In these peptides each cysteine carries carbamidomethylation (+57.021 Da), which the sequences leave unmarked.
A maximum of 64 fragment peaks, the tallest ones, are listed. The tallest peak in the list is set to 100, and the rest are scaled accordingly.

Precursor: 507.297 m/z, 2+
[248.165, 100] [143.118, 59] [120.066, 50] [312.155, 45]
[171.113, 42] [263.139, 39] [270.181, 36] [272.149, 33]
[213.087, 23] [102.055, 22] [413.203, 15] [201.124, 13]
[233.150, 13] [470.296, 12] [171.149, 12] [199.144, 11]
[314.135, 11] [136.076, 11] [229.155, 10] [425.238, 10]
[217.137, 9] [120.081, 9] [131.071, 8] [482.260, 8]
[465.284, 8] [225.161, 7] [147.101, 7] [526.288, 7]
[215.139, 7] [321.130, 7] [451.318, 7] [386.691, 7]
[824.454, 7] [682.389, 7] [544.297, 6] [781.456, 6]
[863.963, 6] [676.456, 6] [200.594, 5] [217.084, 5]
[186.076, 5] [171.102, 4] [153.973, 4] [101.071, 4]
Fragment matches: y1-18 (102.055) | y1 (120.066) | a2 (143.118) | b2 (171.113) | y2-18 (215.139) | y2 (233.150) | b3 (270.181) | int(PDV) (312.155) | int(TPD) (314.135) | int(VTPD) (413.203) | int(PDVL) (425.238) | b5 (470.296) | y5-18 (526.288) | y5 (544.297) | b7 (682.389) | b8 (781.456)
Likeliest peptide: GIVVTPDVLT
Probability: 0.99
Explained intensity: 48%
Peptide ends: one end was not made by the enzyme

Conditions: Peptides were produced with trypsin as the protease. Tandem mass spectra were obtained on Q Exactive HF by means of HCD fragmentation.